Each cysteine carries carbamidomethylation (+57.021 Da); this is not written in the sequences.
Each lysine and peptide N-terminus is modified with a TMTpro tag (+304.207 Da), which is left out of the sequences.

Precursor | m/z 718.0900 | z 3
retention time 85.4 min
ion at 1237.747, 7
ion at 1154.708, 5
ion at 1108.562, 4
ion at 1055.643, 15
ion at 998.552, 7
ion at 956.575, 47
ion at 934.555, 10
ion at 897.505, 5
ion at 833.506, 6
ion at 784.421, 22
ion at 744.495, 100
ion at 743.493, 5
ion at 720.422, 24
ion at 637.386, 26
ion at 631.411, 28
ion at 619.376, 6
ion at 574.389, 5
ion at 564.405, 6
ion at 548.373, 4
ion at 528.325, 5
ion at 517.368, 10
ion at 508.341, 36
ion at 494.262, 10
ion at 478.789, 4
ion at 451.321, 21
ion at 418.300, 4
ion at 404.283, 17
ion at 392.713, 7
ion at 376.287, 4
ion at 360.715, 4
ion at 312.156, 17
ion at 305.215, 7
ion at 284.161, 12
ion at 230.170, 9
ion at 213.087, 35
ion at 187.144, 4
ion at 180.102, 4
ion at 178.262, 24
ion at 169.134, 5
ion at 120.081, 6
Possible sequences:
- VIGGLPDVVTIM[+15.9949]EGK, 0.99
Modifications: oxidation on M12; Explained intensity: 82%; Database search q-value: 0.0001; Observed mass: 2151.248 Da
Fragment annotation:
ion at 1237.747, 7 = b10-H2O
ion at 1154.708, 5 = b9
ion at 1108.562, 4 = ?
ion at 1055.643, 15 = b8
ion at 998.552, 7 = y6
ion at 956.575, 47 = b7
ion at 934.555, 10 = y6-CH4SO
ion at 897.505, 5 = y5
ion at 833.506, 6 = y5-CH4SO
ion at 784.421, 22 = y4
ion at 744.495, 100 = b5
ion at 743.493, 5 = ?
ion at 720.422, 24 = y4-CH4SO
ion at 637.386, 26 = y3
ion at 631.411, 28 = b4
ion at 619.376, 6 = y3-H2O
ion at 574.389, 5 = b3
ion at 564.405, 6 = ?
ion at 548.373, 4 = ?
ion at 528.325, 5 = ?
ion at 517.368, 10 = b2
ion at 508.341, 36 = y2
ion at 494.262, 10 = ?
ion at 478.789, 4 = ?
ion at 451.321, 21 = y1
ion at 418.300, 4 = ?
ion at 404.283, 17 = b1
ion at 392.713, 7 = y4^2
ion at 376.287, 4 = a1
ion at 360.715, 4 = y4-CH4SO^2
ion at 312.156, 17 = internal PDV
ion at 305.215, 7 = whole tag
ion at 284.161, 12 = ?
ion at 230.170, 9 = ?
ion at 213.087, 35 = internal PD
ion at 187.144, 4 = ?
ion at 180.102, 4 = ?
ion at 178.262, 24 = ?
ion at 169.134, 5 = ?
ion at 120.081, 6 = ?

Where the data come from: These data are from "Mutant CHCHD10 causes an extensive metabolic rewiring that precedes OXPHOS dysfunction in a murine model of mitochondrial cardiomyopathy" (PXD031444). Biological source: Mus musculus. Sample conditions: material: heart. For digestion, trypsin was used. The fragmentation method was HCD, and the measurements were made on Orbitrap Fusion Lumos.